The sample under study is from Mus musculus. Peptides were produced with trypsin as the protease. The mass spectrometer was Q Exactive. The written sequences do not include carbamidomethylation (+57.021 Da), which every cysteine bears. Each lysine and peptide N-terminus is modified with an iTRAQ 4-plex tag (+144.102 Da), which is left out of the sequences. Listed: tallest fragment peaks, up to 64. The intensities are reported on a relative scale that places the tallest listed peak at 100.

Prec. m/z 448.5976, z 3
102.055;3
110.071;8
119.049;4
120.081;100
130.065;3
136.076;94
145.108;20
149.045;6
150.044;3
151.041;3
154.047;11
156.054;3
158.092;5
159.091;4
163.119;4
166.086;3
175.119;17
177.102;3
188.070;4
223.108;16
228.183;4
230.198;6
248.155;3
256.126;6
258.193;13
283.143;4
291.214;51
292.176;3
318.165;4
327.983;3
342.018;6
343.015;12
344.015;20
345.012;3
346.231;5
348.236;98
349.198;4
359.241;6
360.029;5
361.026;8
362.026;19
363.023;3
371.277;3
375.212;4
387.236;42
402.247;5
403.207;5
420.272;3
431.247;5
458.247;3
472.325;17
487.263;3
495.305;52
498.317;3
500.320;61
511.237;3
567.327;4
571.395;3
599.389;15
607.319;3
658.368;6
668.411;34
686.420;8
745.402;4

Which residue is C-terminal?
Lysine, symbol K.

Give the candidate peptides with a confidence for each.
LELVSYFGK
Est. probability: 0.99
Also possible: nothing close

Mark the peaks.
102.055 is immonium E | 120.081 is immonium F | 136.076 is immonium Y | 145.108 is intact tag | 230.198 is a1 | 248.155 is y3++ | 258.193 is b1 | 291.214 is y1 | 348.236 is y2 | 359.241 is a2 | 387.236 is b2 | 472.325 is a3 | 495.305 is y3 | 500.320 is b3 | 571.395 is a4 | 599.389 is b4 | 658.368 is y4 | 668.411 is b5-H2O | 686.420 is b5 | 745.402 is y5

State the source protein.
2',3'-cyclic-nucleotide 3'-phosphodiesterase (Cnp, P16330), residues 235 to 243.

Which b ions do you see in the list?
b1, b2, b3, b4 and b5.

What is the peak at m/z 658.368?
The ion at m/z 658.368 is y4, corresponding to the last 4 residues (YFGK), charge 1+.

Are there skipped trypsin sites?
It has none.